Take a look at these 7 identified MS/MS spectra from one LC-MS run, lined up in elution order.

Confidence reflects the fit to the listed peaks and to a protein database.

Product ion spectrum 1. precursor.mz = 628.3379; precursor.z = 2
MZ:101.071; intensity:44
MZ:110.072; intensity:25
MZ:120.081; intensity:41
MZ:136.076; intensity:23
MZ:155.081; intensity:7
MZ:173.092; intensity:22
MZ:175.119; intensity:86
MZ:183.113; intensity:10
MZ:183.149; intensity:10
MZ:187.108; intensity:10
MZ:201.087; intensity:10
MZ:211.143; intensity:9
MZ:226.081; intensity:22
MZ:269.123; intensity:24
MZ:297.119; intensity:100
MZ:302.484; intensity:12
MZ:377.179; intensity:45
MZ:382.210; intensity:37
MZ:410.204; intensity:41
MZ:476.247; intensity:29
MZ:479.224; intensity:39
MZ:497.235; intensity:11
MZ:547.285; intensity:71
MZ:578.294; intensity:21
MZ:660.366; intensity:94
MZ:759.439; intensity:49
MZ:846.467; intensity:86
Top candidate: (pyro)-QNALSVIAVSDR - 99%
Calculated mass: 1254.6568 Da; Bonds covered: 9 of 11; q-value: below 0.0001
Fragment matches:
MZ:101.071; intensity:44; ann:imm Q
MZ:110.072; intensity:25; ann:none
MZ:120.081; intensity:41; ann:none
MZ:136.076; intensity:23; ann:none
MZ:155.081; intensity:7; ann:none
MZ:173.092; intensity:22; ann:none
MZ:175.119; intensity:86; ann:y1
MZ:183.113; intensity:10; ann:none
MZ:183.149; intensity:10; ann:none
MZ:187.108; intensity:10; ann:internal-SV
MZ:201.087; intensity:10; ann:none
MZ:211.143; intensity:9; ann:none
MZ:226.081; intensity:22; ann:b2
MZ:269.123; intensity:24; ann:a3
MZ:297.119; intensity:100; ann:b3
MZ:302.484; intensity:12; ann:none
MZ:377.179; intensity:45; ann:y3
MZ:382.210; intensity:37; ann:a4
MZ:410.204; intensity:41; ann:b4
MZ:476.247; intensity:29; ann:y4
MZ:479.224; intensity:39; ann:b5-18
MZ:497.235; intensity:11; ann:b5
MZ:547.285; intensity:71; ann:y5
MZ:578.294; intensity:21; ann:b6-18
MZ:660.366; intensity:94; ann:y6
MZ:759.439; intensity:49; ann:y7
MZ:846.467; intensity:86; ann:y8

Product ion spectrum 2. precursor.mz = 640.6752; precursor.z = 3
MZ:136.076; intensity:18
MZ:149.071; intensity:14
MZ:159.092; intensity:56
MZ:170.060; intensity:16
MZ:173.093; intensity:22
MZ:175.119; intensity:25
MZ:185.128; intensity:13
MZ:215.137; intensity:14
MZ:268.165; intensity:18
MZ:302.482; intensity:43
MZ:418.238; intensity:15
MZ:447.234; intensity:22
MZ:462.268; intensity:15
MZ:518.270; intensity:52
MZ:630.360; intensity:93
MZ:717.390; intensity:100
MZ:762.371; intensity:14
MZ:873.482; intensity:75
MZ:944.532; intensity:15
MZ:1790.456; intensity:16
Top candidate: ATIYDVAELAGVSPATVSR - 90%
Calculated mass: 1919.0000 Da; Bonds covered: 7 of 18; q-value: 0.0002
Fragment matches:
MZ:136.076; intensity:18; ann:imm Y
MZ:149.071; intensity:14; ann:none
MZ:159.092; intensity:56; ann:none
MZ:170.060; intensity:16; ann:none
MZ:173.093; intensity:22; ann:b2
MZ:175.119; intensity:25; ann:y1
MZ:185.128; intensity:13; ann:internal-LA
MZ:215.137; intensity:14; ann:none
MZ:268.165; intensity:18; ann:b3-18
MZ:302.482; intensity:43; ann:none
MZ:418.238; intensity:15; ann:none
MZ:447.234; intensity:22; ann:none
MZ:462.268; intensity:15; ann:y4
MZ:518.270; intensity:52; ann:none
MZ:630.360; intensity:93; ann:y6
MZ:717.390; intensity:100; ann:y7
MZ:762.371; intensity:14; ann:none
MZ:873.482; intensity:75; ann:y9
MZ:944.532; intensity:15; ann:y10
MZ:1790.456; intensity:16; ann:none

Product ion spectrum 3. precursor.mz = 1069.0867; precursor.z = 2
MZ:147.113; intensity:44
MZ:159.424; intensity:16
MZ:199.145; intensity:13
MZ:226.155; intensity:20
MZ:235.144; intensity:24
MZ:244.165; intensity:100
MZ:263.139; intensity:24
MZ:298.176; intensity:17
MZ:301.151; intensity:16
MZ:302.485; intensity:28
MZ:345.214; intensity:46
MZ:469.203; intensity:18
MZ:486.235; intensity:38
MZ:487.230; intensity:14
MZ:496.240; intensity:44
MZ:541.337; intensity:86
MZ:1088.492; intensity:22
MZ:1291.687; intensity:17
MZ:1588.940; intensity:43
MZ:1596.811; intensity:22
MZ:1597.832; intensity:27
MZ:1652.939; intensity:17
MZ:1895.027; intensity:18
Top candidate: KGDNAPM(ox)AVIELVLEPVTPK - 90%
Calculated mass: 2136.1500 Da; Bonds covered: 6 of 19; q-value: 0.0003
Fragment matches:
MZ:147.113; intensity:44; ann:y1
MZ:159.424; intensity:16; ann:none
MZ:199.145; intensity:13; ann:none
MZ:226.155; intensity:20; ann:y2-18
MZ:235.144; intensity:24; ann:none
MZ:244.165; intensity:100; ann:y2
MZ:263.139; intensity:24; ann:none
MZ:298.176; intensity:17; ann:internal-PVT
MZ:301.151; intensity:16; ann:b3
MZ:302.485; intensity:28; ann:none
MZ:345.214; intensity:46; ann:y3
MZ:469.203; intensity:18; ann:b5-17
MZ:486.235; intensity:38; ann:b5
MZ:487.230; intensity:14; ann:none
MZ:496.240; intensity:44; ann:none
MZ:541.337; intensity:86; ann:y5
MZ:1088.492; intensity:22; ann:none
MZ:1291.687; intensity:17; ann:none
MZ:1588.940; intensity:43; ann:none
MZ:1596.811; intensity:22; ann:b15
MZ:1597.832; intensity:27; ann:none
MZ:1652.939; intensity:17; ann:none
MZ:1895.027; intensity:18; ann:none

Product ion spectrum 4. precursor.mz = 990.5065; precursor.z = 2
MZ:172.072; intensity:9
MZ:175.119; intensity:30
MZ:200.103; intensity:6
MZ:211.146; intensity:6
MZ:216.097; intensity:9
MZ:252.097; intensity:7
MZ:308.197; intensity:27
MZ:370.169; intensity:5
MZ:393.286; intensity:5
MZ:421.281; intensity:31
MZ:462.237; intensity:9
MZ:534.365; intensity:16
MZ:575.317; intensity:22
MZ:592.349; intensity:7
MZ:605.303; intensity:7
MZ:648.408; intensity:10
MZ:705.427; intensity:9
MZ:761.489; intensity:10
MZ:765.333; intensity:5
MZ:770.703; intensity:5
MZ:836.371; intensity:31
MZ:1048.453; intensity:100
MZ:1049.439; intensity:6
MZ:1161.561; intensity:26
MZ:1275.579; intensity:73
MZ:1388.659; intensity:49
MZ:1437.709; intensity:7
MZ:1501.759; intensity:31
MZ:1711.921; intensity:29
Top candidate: GNPPLLINLPDAC(cam)PFADR - 99%
Calculated mass: 1978.9935 Da; Bonds covered: 9 of 17; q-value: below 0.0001
Fragment matches:
MZ:172.072; intensity:9; ann:b2
MZ:175.119; intensity:30; ann:y1
MZ:200.103; intensity:6; ann:none
MZ:211.146; intensity:6; ann:internal-PL
MZ:216.097; intensity:9; ann:none
MZ:252.097; intensity:7; ann:b3-17
MZ:308.197; intensity:27; ann:internal-PPL
MZ:370.169; intensity:5; ann:none
MZ:393.286; intensity:5; ann:none
MZ:421.281; intensity:31; ann:internal-PPLL
MZ:462.237; intensity:9; ann:b5-17
MZ:534.365; intensity:16; ann:internal-PPLLI
MZ:575.317; intensity:22; ann:b6-17
MZ:592.349; intensity:7; ann:b6
MZ:605.303; intensity:7; ann:y5
MZ:648.408; intensity:10; ann:internal-PPLLIN
MZ:705.427; intensity:9; ann:b7
MZ:761.489; intensity:10; ann:none
MZ:765.333; intensity:5; ann:y6
MZ:770.703; intensity:5; ann:none
MZ:836.371; intensity:31; ann:y7
MZ:1048.453; intensity:100; ann:y9
MZ:1049.439; intensity:6; ann:none
MZ:1161.561; intensity:26; ann:none
MZ:1275.579; intensity:73; ann:y11
MZ:1388.659; intensity:49; ann:y12
MZ:1437.709; intensity:7; ann:none
MZ:1501.759; intensity:31; ann:y13
MZ:1711.921; intensity:29; ann:none

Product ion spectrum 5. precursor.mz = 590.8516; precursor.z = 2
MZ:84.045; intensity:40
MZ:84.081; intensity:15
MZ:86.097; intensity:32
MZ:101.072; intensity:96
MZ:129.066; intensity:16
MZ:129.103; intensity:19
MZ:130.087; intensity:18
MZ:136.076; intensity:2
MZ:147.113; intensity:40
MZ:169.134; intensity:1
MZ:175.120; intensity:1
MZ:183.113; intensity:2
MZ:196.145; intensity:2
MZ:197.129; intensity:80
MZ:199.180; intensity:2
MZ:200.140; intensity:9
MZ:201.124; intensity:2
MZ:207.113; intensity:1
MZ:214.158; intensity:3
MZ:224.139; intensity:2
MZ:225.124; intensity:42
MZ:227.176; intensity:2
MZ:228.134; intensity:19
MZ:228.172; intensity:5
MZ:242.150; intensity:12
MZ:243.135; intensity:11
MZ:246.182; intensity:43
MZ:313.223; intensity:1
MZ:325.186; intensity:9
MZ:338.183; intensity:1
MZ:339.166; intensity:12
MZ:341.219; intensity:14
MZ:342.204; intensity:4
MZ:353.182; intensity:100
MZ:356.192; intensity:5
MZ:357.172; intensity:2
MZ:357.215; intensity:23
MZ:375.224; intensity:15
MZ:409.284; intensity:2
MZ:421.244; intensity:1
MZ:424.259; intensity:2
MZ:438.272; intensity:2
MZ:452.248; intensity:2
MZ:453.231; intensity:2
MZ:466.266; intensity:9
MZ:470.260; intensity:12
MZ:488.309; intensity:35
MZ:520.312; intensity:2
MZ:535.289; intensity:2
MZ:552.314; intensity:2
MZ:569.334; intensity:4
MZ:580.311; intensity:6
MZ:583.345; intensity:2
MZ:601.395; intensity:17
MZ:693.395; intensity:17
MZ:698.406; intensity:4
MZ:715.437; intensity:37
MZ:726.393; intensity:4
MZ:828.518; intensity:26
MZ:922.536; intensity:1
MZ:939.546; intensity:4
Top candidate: (pyro)-QIQLNILEVK - 99%
Calculated mass: 1179.6863 Da; Bonds covered: 8 of 9; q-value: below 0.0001
Fragment matches:
MZ:84.045; intensity:40; ann:a1
MZ:84.081; intensity:15; ann:imm K-17
MZ:86.097; intensity:32; ann:imm L/I
MZ:101.072; intensity:96; ann:imm Q
MZ:129.066; intensity:16; ann:none
MZ:129.103; intensity:19; ann:y1-18
MZ:130.087; intensity:18; ann:y1-17
MZ:136.076; intensity:2; ann:none
MZ:147.113; intensity:40; ann:y1
MZ:169.134; intensity:1; ann:none
MZ:175.120; intensity:1; ann:none
MZ:183.113; intensity:2; ann:none
MZ:196.145; intensity:2; ann:none
MZ:197.129; intensity:80; ann:a2
MZ:199.180; intensity:2; ann:internal-IL-28
MZ:200.140; intensity:9; ann:internal-LN-28
MZ:201.124; intensity:2; ann:none
MZ:207.113; intensity:1; ann:b2-18
MZ:214.158; intensity:3; ann:internal-IQ-28
MZ:224.139; intensity:2; ann:none
MZ:225.124; intensity:42; ann:b2
MZ:227.176; intensity:2; ann:internal-IL
MZ:228.134; intensity:19; ann:internal-LN
MZ:228.172; intensity:5; ann:y2-18
MZ:242.150; intensity:12; ann:internal-IQ
MZ:243.135; intensity:11; ann:internal-LE
MZ:246.182; intensity:43; ann:y2
MZ:313.223; intensity:1; ann:none
MZ:325.186; intensity:9; ann:a3
MZ:338.183; intensity:1; ann:none
MZ:339.166; intensity:12; ann:none
MZ:341.219; intensity:14; ann:internal-LNI
MZ:342.204; intensity:4; ann:internal-LEV
MZ:353.182; intensity:100; ann:b3
MZ:356.192; intensity:5; ann:internal-QLN
MZ:357.172; intensity:2; ann:none
MZ:357.215; intensity:23; ann:y3-18
MZ:375.224; intensity:15; ann:y3
MZ:409.284; intensity:2; ann:none
MZ:421.244; intensity:1; ann:none
MZ:424.259; intensity:2; ann:none
MZ:438.272; intensity:2; ann:a4
MZ:452.248; intensity:2; ann:none
MZ:453.231; intensity:2; ann:none
MZ:466.266; intensity:9; ann:b4
MZ:470.260; intensity:12; ann:internal-NILE
MZ:488.309; intensity:35; ann:y4
MZ:520.312; intensity:2; ann:none
MZ:535.289; intensity:2; ann:none
MZ:552.314; intensity:2; ann:a5
MZ:569.334; intensity:4; ann:none
MZ:580.311; intensity:6; ann:b5
MZ:583.345; intensity:2; ann:none
MZ:601.395; intensity:17; ann:y5
MZ:693.395; intensity:17; ann:b6
MZ:698.406; intensity:4; ann:y6-17
MZ:715.437; intensity:37; ann:y6
MZ:726.393; intensity:4; ann:none
MZ:828.518; intensity:26; ann:y7
MZ:922.536; intensity:1; ann:none
MZ:939.546; intensity:4; ann:y8-17

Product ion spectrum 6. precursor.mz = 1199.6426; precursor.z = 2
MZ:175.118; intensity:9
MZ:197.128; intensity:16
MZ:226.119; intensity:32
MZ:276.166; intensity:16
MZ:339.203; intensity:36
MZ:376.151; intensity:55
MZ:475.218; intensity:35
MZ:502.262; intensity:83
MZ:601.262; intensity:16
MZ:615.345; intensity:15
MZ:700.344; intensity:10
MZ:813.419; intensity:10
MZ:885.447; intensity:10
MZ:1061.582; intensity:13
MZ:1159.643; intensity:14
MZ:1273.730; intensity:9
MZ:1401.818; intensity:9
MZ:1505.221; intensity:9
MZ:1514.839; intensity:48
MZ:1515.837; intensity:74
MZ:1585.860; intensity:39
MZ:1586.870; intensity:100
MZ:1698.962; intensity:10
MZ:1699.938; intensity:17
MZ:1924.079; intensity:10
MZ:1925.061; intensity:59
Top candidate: VPYDPQIAGGGAIVFANLLPETR - 90%
Calculated mass: 2397.2692 Da; Bonds covered: 10 of 22; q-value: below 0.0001
Fragment matches:
MZ:175.118; intensity:9; ann:y1
MZ:197.128; intensity:16; ann:b2
MZ:226.119; intensity:32; ann:internal-PQ
MZ:276.166; intensity:16; ann:y2
MZ:339.203; intensity:36; ann:internal-PQI
MZ:376.151; intensity:55; ann:internal-PYD
MZ:475.218; intensity:35; ann:b4
MZ:502.262; intensity:83; ann:y4
MZ:601.262; intensity:16; ann:internal-PYDPQ
MZ:615.345; intensity:15; ann:y5
MZ:700.344; intensity:10; ann:none
MZ:813.419; intensity:10; ann:b7
MZ:885.447; intensity:10; ann:none
MZ:1061.582; intensity:13; ann:none
MZ:1159.643; intensity:14; ann:y10
MZ:1273.730; intensity:9; ann:none
MZ:1401.818; intensity:9; ann:none
MZ:1505.221; intensity:9; ann:none
MZ:1514.839; intensity:48; ann:y15
MZ:1515.837; intensity:74; ann:y15 13C
MZ:1585.860; intensity:39; ann:y16
MZ:1586.870; intensity:100; ann:none
MZ:1698.962; intensity:10; ann:y17
MZ:1699.938; intensity:17; ann:none
MZ:1924.079; intensity:10; ann:y19
MZ:1925.061; intensity:59; ann:none

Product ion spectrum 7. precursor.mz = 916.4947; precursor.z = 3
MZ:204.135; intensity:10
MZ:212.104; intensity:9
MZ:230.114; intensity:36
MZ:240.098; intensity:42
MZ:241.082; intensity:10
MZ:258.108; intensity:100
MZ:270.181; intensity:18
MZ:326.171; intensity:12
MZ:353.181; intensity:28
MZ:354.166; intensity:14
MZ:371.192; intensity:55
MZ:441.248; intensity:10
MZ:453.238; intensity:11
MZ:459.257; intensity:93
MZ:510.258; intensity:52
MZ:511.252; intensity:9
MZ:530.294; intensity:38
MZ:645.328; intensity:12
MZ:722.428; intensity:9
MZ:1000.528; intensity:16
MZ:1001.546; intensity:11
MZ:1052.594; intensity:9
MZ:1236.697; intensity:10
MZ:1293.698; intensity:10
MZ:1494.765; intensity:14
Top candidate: QEIVGLVLASMLAEGHVLLEDAPGTGK - 90%
Calculated mass: 2746.4575 Da; Bonds covered: 8 of 26; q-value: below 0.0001
Fragment matches:
MZ:204.135; intensity:10; ann:y2
MZ:212.104; intensity:9; ann:none
MZ:230.114; intensity:36; ann:a2
MZ:240.098; intensity:42; ann:b2-18
MZ:241.082; intensity:10; ann:b2-17
MZ:258.108; intensity:100; ann:b2
MZ:270.181; intensity:18; ann:internal-IVG
MZ:326.171; intensity:12; ann:none
MZ:353.181; intensity:28; ann:b3-18
MZ:354.166; intensity:14; ann:b3-17
MZ:371.192; intensity:55; ann:b3
MZ:441.248; intensity:10; ann:y5-18
MZ:453.238; intensity:11; ann:b4-17
MZ:459.257; intensity:93; ann:y5
MZ:510.258; intensity:52; ann:b5-17
MZ:511.252; intensity:9; ann:none
MZ:530.294; intensity:38; ann:y6
MZ:645.328; intensity:12; ann:y7
MZ:722.428; intensity:9; ann:none
MZ:1000.528; intensity:16; ann:y10
MZ:1001.546; intensity:11; ann:none
MZ:1052.594; intensity:9; ann:none
MZ:1236.697; intensity:10; ann:b12-18
MZ:1293.698; intensity:10; ann:y13
MZ:1494.765; intensity:14; ann:none

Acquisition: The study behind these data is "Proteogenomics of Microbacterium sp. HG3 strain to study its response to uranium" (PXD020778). Species of origin: Microbacterium sp. The study examines the proteome of Microbacterium sp. HG3 exposed to 10 µM uranyl nitrate compared with unexposed control cultures. Samples were taken 30 min, 4 h and 24 h after exposure, and spectra were searched against a protein database derived from the strain's complete genome. Conditions of this sample: strain: HG3. Proteins were cut into peptides with trypsin. The data come from Q Exactive HF.